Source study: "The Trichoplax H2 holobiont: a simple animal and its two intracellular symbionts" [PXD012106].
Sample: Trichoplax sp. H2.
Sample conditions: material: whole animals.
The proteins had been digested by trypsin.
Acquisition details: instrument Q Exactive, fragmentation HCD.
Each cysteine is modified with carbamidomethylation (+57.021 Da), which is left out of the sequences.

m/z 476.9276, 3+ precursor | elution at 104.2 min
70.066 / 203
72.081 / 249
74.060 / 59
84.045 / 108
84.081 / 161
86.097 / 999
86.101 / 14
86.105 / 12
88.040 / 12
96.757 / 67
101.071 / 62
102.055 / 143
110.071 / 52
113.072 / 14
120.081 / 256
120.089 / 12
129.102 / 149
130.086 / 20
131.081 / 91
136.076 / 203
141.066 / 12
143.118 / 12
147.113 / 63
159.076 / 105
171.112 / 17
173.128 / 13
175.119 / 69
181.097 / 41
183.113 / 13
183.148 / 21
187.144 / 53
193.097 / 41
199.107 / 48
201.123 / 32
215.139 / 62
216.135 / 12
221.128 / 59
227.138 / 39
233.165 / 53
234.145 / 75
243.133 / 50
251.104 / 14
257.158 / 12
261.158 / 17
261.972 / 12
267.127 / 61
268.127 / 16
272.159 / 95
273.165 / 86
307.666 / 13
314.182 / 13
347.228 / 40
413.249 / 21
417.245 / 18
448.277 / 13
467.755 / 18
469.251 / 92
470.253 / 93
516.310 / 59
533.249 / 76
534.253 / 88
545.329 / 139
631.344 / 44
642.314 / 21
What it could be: {"DNKGAGVLEPTISK": "strong, 90%"}
Modifications: none
Elemental formula: C61H105N17O22
Share of listed intensity explained: 60%
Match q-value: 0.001
Protein: T-complex protein 1 subunit alpha (TRIADDRAFT_63350, B3S2A0)
Protein positions: 500-513
Precursor neutral mass: 1427.761 Da
Assignments:
ion	m/z
y1	147.113
y1^2	74.060
y2	234.145
y3	347.228
y4	448.277
y5	545.329
y5^2	273.165
b7	642.314
y1-H2O	129.102
y1-NH3	130.086
y2-H2O	216.135
a1	88.040
internal PT-CO	171.112
internal IS-CO	173.128
internal PT-H2O	181.097
internal IS-H2O	183.113
internal TI-CO	187.144
internal PT	199.107
internal IS	201.123
internal TI	215.139
internal LE	243.133
internal KGA	257.158
internal KGAG	314.182
P immonium	70.066
V immonium	72.081
E-H2O immonium	84.045
K-NH3 immonium	84.081
L/I immonium	86.097
E immonium	102.055